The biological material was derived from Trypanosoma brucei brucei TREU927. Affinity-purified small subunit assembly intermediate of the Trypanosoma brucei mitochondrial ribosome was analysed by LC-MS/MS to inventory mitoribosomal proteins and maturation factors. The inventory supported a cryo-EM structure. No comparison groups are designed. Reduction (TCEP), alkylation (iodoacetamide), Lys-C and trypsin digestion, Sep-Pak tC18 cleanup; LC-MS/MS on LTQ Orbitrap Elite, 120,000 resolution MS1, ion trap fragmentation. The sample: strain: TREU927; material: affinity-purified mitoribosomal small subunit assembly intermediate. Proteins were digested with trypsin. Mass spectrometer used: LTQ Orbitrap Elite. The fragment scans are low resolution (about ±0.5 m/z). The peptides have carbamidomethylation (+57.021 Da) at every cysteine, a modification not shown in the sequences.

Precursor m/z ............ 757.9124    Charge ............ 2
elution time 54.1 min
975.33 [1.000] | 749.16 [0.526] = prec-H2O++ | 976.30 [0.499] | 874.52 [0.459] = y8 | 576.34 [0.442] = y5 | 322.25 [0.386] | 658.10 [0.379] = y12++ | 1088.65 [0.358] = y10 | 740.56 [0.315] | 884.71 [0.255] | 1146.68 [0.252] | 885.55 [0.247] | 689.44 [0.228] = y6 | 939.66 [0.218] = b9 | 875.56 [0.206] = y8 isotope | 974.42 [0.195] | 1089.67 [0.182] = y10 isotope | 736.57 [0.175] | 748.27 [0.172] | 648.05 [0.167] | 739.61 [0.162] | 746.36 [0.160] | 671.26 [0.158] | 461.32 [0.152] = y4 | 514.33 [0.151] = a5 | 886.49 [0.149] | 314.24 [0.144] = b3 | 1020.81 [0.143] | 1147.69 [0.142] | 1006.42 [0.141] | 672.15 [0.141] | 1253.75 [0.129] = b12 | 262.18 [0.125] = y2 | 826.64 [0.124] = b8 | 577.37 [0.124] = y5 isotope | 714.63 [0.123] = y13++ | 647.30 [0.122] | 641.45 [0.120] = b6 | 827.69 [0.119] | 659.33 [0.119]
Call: SLLLDVNALDQASR
Conf.: 0.99
Calculated monoisotopic mass: 1513.8100 Da | Precursor mass error: +0.1 ppm | Explained intensity: 45% | Cleavages seen: 9 of 13 | Protein: Uncharacterized protein (Tb06.3D8.320, Q583U2) | Neutral mass: 1513.810 Da